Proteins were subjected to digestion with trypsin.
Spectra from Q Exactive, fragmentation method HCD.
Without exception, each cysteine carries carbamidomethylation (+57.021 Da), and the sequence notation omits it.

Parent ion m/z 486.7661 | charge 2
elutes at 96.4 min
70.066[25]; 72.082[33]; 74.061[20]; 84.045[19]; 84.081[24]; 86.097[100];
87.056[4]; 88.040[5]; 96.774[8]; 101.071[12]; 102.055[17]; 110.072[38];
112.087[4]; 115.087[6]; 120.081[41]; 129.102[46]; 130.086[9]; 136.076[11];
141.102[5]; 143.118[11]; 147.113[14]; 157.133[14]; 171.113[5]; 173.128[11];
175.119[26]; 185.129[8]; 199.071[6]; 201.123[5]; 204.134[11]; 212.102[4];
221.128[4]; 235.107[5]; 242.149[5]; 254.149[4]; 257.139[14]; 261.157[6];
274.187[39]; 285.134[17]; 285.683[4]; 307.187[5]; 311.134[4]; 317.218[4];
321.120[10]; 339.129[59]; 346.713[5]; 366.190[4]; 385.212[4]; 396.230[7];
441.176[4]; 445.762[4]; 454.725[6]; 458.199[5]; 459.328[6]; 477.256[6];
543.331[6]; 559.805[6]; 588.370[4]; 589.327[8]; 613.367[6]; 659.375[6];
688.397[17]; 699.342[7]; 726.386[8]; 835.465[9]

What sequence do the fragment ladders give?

In neutral form, the 2+ precursor at m/z 486.7661 has a mass of 971.518 Da.

The y series is read from the C-terminus and starts from water plus a proton (19.018):
y1 175.119: +156.101 = R
y2 274.187: +99.068 = V
y 589.327: +315.140 = a mass that would fit E + W
y 688.397: +99.070 = V
y 835.465: +147.068 = F
Step from the last y ion to MH+: 137.06 = H

b series, read from the N-terminus, beginning at a proton (1.007):
b2 285.134: +284.127 = a mass that would fit F + H
b 699.342: +414.208 = an unresolved gap
Step from the last b ion to MH+ less water: 255.17 = a mass that would fit R + V

These steps get as far as HFV[315.140]VR, leaving the gaps open.

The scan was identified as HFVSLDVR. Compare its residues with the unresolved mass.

- SLD: calculated 315.143, observed 315.140
Calculated mass 971.519 Da; observed 971.518 Da.

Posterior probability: 99%
Explained peaks: 72.08 imm(V); 86.10 imm(L/I); 88.04 imm(D); 110.07 imm(H); 112.09 imm(R-NH3); 120.08 imm(F); 173.13 SL-CO internal; 175.12 y1; 201.12 SL internal; 257.14 a2; 274.19 y2; 285.13 b2; 366.19 b3-H2O; 589.33 y5; 688.40 y6; 699.34 b6; 835.47 y7